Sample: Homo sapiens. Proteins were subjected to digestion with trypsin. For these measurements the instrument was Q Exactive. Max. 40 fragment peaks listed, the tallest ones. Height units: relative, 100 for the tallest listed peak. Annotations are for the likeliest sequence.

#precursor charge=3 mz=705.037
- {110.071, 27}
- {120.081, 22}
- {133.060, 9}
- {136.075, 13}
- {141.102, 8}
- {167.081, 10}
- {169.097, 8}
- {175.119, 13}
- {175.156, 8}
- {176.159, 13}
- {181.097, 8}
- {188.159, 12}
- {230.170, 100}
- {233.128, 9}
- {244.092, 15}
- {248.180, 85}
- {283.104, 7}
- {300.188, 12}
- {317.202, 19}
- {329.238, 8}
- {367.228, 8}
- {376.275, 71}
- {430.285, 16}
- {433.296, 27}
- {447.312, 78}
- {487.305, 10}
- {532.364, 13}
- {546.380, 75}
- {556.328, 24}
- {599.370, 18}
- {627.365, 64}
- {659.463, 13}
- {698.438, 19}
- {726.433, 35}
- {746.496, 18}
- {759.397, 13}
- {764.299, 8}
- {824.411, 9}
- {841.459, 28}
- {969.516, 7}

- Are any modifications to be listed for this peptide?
  Yes. To be listed: a TMT 6/10/11-plex tag on the N-terminus, phosphorylation on S4 and a TMT 6/10/11-plex tag on K16.

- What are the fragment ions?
    376.275 y1 +K(tmt)
  447.312 y2 +A
  546.380 y3 +V
  659.463 y4 +I
  746.496 y5 +S
  317.202 b1 +(tmt)-S
  430.285 b2 +I
  487.305 b3 +G
  824.411 b6 +S(ph)AV
  556.328 b4-H3PO4
  627.365 b5-H3PO4
  726.433 b6-H3PO4
  841.459 b7-H3PO4
  969.516 b8-H3PO4
  244.092 internal DQ
  300.188 internal SIV
  230.170 cleaved tag

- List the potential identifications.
  (tmt)-SIGS(ph)AVDQGNESIVAK(tmt)
Match confidence: 99%

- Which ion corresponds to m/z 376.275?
  m/z 376.275, ion y1, the last residue (K), charge 1+.